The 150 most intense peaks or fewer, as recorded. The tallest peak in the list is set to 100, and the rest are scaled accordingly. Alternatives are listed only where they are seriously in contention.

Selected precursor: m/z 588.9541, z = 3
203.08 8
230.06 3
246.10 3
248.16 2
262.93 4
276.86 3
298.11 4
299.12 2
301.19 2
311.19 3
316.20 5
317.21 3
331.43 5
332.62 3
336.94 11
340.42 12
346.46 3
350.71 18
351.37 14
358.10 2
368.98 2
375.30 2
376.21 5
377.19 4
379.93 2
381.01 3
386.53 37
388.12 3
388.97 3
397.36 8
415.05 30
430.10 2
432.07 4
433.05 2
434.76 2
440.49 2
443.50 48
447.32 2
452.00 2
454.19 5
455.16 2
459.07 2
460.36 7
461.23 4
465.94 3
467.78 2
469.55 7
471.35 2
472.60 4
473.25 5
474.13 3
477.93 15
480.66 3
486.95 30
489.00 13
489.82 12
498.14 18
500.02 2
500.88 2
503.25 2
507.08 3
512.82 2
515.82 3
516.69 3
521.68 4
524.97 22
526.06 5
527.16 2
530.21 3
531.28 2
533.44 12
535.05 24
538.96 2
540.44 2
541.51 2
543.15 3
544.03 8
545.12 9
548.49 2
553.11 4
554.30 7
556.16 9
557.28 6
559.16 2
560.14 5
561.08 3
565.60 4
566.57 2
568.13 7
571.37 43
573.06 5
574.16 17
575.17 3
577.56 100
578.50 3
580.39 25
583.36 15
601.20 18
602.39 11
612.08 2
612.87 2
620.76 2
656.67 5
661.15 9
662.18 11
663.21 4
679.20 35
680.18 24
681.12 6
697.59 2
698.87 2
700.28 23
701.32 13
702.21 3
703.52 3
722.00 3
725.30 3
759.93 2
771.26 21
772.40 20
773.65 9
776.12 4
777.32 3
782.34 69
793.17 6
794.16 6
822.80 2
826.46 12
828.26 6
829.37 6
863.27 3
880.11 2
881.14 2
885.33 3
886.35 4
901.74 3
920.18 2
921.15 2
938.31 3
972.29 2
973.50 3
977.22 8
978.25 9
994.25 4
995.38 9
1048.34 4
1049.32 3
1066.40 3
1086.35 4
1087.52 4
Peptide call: [TMT6plex]-GAQDVAGGSNPGAHNPS
Match confidence: 99%
Alternatives: none
Precursor error: +0.8 ppm
Share of listed intensity explained: 30%
Backbone bonds with an ion: 10 of 16
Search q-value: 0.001
Protein match: Insulin receptor substrate 4 (IRS4, O14654)
Position in protein: 1177-1193
Taxon: Homo sapiens
Measured neutral mass: 1763.840 Da
Fragment ions: 203.08 (y2); 350.71 (b5^2); 358.10 (b2); 443.50 (b8^2); 454.19 (y4); 486.95 (b9^2); 498.14 (y11^2); 533.44 (y12^2); 601.20 (b4); 661.15 (y7-H2O); 662.18 (y7-NH3); 663.21 (y7-NH3 isotope); 679.20 (y7); 700.28 (b5); 701.32 (b5 isotope); 771.26 (b6); 782.34 (b15^2); 793.17 (y8); 828.26 (b7); 885.33 (b8); 994.25 (y11); 1086.35 (b10)

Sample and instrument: In terms of species, the sample is from Homo sapiens. Doxycycline-induced AT1R-APEX cells, biotin-phenol/H2O2 labeling, TCA precipitation, streptavidin enrichment, LysC/trypsin on-bead digestion, SL-TMT labeling and pooling, Sep-Pak C18; Orbitrap Fusion / Fusion Lumos LC-MS/MS. Sample details: material: cells (streptavidin-enriched proximity-labeled proteins); genotype: doxycycline-inducible AT1R-APEX overexpression; extract: biotin-streptavidin enrichment; method: TMT multiplexed labeling, Orbitrap. Proteins were subjected to digestion with trypsin. Dissociation method: CID. Fragments were measured at unit resolution, so match them within 0.5 m/z.